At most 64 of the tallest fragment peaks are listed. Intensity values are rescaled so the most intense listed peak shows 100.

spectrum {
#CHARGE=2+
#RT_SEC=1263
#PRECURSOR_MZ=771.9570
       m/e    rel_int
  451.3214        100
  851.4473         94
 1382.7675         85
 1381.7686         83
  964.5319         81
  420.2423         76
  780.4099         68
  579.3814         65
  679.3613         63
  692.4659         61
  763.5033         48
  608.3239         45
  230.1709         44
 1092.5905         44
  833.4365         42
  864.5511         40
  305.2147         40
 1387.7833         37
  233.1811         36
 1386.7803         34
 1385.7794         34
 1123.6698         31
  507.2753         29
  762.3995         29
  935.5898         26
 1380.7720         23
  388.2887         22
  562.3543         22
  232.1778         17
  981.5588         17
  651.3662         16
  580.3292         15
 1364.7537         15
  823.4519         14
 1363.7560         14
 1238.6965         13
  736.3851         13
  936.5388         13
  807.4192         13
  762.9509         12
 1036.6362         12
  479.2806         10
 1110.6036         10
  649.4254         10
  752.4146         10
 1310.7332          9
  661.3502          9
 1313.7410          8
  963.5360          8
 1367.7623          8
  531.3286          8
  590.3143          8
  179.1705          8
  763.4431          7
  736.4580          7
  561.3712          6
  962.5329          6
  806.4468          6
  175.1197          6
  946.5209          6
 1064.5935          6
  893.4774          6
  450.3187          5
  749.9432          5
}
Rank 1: (+304.21)-DSTATALQK(+304.21), firm, 99%
Modifications: a TMTpro tag on the N-terminus and a TMTpro tag on K9
Formula: C54[13C]14H117N13[15N]4O22
Theoretical neutral mass: 1541.8910 Da
Precursor error: +5.5 ppm
Matched intensity: 65%
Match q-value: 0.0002
Source protein: Coiled-coil domain-containing protein 141 (Ccdc141, E9Q8Q6)
Location: 402-410
Organism: Mus musculus
Measured neutral mass: 1541.899 Da
Marked peaks:
305.2147: tag ion
420.2423: b1
451.3214: y1
479.2806: a2
507.2753: b2
561.3712: y2-18
562.3543: y2-17
579.3814: y2
580.3292: a3
590.3143: b3-18
608.3239: b3
651.3662: a4
661.3502: b4-18
679.3613: b4
692.4659: y3
752.4146: a5
762.3995: b5-18
762.9509: prec-18^2+
763.4431: prec-17^2+
763.5033: y4
780.4099: b5
823.4519: a6
833.4365: b6-18
851.4473: b6
864.5511: y5
935.5898: y6
936.5388: a7
946.5209: b7-18
964.5319: b7
1036.6362: y7
1064.5935: a8
1092.5905: b8
1123.6698: y8

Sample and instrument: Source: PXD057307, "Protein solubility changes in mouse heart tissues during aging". Taxonomy: Mus musculus. Sample details: material: heart tissue; fraction: 31. Proteolytic enzyme: trypsin. The fragmentation method was HCD, and the measurements were made on Q Exactive HF.